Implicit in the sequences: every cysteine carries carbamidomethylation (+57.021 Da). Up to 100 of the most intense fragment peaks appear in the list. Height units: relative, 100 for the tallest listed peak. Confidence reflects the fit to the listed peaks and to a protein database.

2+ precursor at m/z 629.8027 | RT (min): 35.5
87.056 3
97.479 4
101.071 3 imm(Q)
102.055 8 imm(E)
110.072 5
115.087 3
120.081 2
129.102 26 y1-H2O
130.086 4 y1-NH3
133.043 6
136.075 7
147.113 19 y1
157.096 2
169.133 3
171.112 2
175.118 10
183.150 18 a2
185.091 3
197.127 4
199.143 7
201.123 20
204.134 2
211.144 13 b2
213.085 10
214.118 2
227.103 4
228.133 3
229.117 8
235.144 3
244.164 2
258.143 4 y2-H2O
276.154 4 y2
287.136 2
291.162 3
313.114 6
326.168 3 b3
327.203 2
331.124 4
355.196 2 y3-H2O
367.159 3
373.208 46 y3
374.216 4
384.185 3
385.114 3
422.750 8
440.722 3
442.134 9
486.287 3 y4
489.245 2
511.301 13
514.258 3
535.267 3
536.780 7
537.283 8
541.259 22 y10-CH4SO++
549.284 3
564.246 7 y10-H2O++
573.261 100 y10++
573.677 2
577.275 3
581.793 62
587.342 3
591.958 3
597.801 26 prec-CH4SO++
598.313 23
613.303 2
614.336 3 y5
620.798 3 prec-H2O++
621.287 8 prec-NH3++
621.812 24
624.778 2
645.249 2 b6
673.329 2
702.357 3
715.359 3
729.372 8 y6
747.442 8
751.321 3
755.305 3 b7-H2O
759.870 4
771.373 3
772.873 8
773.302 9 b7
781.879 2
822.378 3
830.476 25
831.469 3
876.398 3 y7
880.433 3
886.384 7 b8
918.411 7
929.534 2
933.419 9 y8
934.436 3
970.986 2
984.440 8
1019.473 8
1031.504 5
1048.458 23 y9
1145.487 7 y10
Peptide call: LPDGM[+15.9949]DQLPEK [0.99]
Elemental formula: C53H87N13O20S | Error: -0.2 ppm | Protein: MORC family CW-type zinc finger protein 3 (MORC3, Q14149)

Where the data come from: The material is from Homo sapiens. Protease for the digest: trypsin. Fragmented using HCD.